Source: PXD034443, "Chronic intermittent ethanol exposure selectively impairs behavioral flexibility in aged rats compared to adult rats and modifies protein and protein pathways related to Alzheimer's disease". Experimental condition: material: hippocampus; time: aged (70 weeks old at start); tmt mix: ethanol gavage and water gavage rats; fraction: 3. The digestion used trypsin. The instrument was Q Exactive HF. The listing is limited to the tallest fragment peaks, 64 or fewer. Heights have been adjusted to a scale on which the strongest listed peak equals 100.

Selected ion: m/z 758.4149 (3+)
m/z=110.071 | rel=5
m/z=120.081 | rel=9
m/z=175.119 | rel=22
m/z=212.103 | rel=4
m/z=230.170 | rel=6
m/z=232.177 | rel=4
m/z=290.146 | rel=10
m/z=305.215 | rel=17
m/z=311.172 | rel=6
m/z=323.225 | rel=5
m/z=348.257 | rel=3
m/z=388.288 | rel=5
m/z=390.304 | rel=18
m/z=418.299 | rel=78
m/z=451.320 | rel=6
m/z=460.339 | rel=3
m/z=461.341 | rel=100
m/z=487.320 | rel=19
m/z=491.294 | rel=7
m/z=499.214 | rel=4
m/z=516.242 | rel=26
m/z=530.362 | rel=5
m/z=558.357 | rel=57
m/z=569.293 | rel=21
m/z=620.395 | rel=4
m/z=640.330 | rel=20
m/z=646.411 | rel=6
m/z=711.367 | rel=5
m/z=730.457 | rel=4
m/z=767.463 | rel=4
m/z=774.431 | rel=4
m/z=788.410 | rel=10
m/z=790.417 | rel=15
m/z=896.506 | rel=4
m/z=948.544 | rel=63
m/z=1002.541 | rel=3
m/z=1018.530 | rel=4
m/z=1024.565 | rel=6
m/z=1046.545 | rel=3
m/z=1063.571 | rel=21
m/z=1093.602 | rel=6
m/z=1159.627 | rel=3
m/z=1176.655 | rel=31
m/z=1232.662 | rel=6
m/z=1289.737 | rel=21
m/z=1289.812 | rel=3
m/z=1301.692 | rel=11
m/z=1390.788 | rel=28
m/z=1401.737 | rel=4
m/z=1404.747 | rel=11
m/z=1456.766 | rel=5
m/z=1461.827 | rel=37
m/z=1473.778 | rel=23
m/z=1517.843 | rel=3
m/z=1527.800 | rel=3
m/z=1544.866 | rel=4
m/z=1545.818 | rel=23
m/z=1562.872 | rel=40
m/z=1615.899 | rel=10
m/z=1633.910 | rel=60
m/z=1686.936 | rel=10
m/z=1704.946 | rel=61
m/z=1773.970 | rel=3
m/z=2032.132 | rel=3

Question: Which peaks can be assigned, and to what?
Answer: y(1) +R 175.119 | y(2) +D 290.146 | y(4) +PE 516.242 | y(5) +K[TMTpro] 948.544 | y(6) +D 1063.571 | y(7) +L 1176.655 | y(8) +I 1289.737 | y(9) +T 1390.788 | y(10) +A 1461.827 | y(11) +T 1562.872 | y(12) +A 1633.910 | y(13) +A 1704.946 | b(1) +[TMTpro]-L 418.299 | b(2) +C[Trioxidation] 569.293 | b(3) +A 640.330 | b(4) +A 711.367 | y(4)-NH3 499.214 | y(6)-NH3 1046.545 | y(7)-NH3 1159.627 | y(11)-H2O 1544.866 | y(12)-H2O 1615.899 | y(13)-H2O 1686.936 | a(1) 390.304 | internal K[TMTpro]P 530.362 | internal DK[TMTpro]PE 774.431 | whole tag 305.215

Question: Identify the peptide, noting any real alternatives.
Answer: [TMTpro]-LC[Trioxidation]AATATILDK[TMTpro]PEDR
P(correct): 90%

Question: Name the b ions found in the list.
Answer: b1, b2, b3 and b4.

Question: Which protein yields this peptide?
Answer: D-dopachrome decarboxylase (Ddt, P80254), residues 23 to 37.